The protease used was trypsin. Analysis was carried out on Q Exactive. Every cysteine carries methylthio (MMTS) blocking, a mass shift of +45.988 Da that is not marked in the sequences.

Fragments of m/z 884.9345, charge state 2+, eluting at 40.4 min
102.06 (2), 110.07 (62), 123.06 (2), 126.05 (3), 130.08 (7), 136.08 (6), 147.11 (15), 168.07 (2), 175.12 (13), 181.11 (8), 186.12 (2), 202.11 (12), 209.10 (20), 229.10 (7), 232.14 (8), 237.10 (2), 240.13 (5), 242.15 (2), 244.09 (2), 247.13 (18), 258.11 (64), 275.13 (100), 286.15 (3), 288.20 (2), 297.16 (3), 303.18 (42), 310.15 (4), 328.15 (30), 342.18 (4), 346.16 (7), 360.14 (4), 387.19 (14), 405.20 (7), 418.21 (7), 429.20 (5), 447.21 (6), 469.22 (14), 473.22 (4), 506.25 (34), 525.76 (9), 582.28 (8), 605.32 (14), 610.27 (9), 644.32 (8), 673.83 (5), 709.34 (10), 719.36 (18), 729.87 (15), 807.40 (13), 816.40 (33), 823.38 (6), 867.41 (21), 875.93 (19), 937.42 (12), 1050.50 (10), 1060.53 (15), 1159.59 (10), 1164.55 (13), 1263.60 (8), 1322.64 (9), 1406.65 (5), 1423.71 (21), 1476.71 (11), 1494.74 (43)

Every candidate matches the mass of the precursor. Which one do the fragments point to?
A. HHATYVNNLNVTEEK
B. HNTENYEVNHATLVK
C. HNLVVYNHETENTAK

A fits best. The b and y ions that match come to 22 for A, 2 for B and 2 for C.

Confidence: confident, 99%
Matched peaks: 102.06 = Imm-E, 110.07 = Imm-H, 130.08 = y1-NH3, 136.08 = Imm-Y, 147.11 = y1, 181.11 = int(HA-CO), 209.10 = int(HA), 247.13 = a2, 275.13 = b2, 310.15 = int(HAT), 328.15 = b3-H2O, 342.18 = int(NNL), 346.16 = b3, 360.14 = int(TEE), 387.19 = y3-H2O, 405.20 = y3, 429.20 = b4-H2O, 447.21 = b4, 469.22 = b8 2+, 473.22 = int(HATY), 506.25 = y4, 525.76 = b9 2+, 582.28 = a5, 605.32 = y5, 610.27 = b5, 673.83 = b12-H2O 2+, 709.34 = b6, 719.36 = y6, 807.40 = y14-H2O 2+, 816.40 = y14 2+, 823.38 = b7, 875.93 = parent-H2O 2+, 937.42 = b8, 1050.50 = b9, 1060.53 = y9, 1159.59 = y10, 1164.55 = b10, 1263.60 = b11, 1423.71 = y12, 1476.71 = b13-NH3, 1494.74 = y13